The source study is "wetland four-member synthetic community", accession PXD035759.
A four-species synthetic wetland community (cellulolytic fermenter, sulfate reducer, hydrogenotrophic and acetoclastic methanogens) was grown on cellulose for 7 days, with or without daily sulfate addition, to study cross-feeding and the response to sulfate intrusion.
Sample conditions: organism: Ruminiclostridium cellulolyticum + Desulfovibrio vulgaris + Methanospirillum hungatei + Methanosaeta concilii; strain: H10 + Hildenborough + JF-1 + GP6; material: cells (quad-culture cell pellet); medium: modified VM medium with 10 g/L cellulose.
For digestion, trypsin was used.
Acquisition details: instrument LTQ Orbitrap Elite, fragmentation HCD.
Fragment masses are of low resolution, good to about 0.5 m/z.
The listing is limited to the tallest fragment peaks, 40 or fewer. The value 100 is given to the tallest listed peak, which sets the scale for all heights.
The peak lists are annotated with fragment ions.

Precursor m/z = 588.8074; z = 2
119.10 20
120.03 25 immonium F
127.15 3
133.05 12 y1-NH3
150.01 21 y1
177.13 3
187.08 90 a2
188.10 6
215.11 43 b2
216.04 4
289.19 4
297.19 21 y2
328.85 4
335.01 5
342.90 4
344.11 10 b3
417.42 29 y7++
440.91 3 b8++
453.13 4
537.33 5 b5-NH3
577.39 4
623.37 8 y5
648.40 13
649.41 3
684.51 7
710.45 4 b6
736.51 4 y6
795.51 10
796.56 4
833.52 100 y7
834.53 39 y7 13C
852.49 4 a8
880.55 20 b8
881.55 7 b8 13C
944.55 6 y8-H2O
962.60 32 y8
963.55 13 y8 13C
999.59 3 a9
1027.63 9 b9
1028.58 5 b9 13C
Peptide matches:
1. DVEPIRVAFM (confidence 99%)
Modified residues: none
Molecular formula: C53H85N13O15S
Mass error: -0.5 ppm
Explained intensity: 84%
Species: Ruminiclostridium cellulolyticum
Measured neutral mass: 1175.600 Da
Specificity: one end was not made by the enzyme
Order taken from the database: D1-V2, V7-A8